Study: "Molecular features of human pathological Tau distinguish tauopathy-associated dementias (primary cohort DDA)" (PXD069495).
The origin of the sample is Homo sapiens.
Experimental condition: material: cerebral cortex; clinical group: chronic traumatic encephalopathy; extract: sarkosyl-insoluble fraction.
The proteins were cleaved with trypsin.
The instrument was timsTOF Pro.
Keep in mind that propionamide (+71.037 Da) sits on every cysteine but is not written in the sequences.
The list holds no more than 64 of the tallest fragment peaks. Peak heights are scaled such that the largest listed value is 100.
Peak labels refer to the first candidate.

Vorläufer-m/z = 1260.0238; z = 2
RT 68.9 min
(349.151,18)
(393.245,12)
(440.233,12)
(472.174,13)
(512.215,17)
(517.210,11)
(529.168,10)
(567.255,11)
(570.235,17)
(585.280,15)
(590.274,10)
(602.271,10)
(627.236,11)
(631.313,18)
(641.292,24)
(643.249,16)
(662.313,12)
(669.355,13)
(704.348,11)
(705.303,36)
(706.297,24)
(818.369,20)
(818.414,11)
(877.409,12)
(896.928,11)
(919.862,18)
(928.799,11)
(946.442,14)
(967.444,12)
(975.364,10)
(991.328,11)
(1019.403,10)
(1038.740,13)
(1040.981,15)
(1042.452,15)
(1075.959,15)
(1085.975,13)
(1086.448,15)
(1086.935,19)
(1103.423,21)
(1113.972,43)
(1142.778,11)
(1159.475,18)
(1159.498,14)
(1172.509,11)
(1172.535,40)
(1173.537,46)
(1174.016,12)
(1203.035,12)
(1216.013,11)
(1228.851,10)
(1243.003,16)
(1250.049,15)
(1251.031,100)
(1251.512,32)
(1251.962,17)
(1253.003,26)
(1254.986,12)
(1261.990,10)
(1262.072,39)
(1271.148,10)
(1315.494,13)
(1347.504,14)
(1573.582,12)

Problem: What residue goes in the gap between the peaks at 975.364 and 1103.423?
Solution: The residue mass of glutamine (Q) is 128.059, which matches the gap of 128.059.

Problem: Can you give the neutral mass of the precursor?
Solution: Using (m/z − 1.00728) × 2, the mass is 2518.033 Da.

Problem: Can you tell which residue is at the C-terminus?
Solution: Arginine [R].

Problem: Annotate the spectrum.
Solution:
1251.031  parent-H2O²⁺
1173.537  y9 iso1
1172.535  y9
705.303  y5
1251.512  parent-NH3²⁺
1103.423  b9
818.369  y6
349.151  b3
1159.475  y18²⁺
512.215  b4
643.249  b5
946.442  y7
1347.504  b11
1573.582  b13
590.274  y4
975.364  b8

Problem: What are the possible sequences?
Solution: NSFYMGTCQDEPEQLDDWNR - 0.99

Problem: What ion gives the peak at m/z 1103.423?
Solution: m/z 1103.423 is b9: the first 9 residues (NSFYMGTCQ), charge 1+.

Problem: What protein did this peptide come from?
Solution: Nuclear mitotic apparatus protein 1 (NUMA1, Q14980), residues 1900 to 1919.